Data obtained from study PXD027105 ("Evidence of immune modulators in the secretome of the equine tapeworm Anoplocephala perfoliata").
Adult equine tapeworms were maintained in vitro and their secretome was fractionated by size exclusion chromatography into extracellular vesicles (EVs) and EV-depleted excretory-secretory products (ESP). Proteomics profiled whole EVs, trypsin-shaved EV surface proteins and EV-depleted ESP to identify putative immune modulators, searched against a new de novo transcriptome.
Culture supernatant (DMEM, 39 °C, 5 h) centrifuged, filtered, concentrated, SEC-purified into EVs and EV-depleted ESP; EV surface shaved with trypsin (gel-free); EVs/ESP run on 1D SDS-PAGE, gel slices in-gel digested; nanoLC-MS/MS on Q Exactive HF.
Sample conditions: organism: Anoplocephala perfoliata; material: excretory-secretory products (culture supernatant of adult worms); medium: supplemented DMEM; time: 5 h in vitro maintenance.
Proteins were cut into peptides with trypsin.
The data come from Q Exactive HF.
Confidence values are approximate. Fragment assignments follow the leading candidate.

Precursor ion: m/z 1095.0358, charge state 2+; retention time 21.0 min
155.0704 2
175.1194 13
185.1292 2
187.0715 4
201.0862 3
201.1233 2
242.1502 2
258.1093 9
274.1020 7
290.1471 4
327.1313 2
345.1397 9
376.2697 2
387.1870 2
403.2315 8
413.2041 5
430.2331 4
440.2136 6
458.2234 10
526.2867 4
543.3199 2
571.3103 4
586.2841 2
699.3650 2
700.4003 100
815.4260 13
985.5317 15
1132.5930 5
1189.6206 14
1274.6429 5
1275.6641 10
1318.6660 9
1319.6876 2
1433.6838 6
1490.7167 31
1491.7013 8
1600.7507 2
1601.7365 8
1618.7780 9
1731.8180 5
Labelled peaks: 175.1194 (y1 +R), 290.1471 (y2 +D), 403.2315 (y3 +L), 700.4003 (y6 +PSI), 815.4260 (y7 +D), 985.5317 (y9 +GI), 1132.5930 (y10 +F), 1189.6206 (y11 +G), 1318.6660 (y12 +E), 1433.6838 (y13 +D), 1490.7167 (y14 +G), 1618.7780 (y15 +Q), 201.1233 (b2 +LS), 387.1870 (b4 +GE), 458.2234 (b5 +A), 571.3103 (b6 +L), 699.3650 (b7 +Q), 1600.7507 (y15-H2O), 1601.7365 (y15-NH3), 440.2136 (b5-H2O), 430.2331 (a5), 185.1292 (int(AL)), 187.0715 (int(GE)), 201.0862 (int(EA)), 242.1502 (int(LQ)), 258.1093 (int(GEA)), 274.1020 (int(SGE)), 345.1397 (int(SGEA)), 413.2041 (int(IDPS)), 526.2867 (int(PSILD))
Candidates, best first:
- LSGEALQGDEGFGIDPSILDR: very high, 99%
Molecular formula: C94H149N25O35 | Calculated mass: 2188.0648 Da | Error: -3.5 ppm | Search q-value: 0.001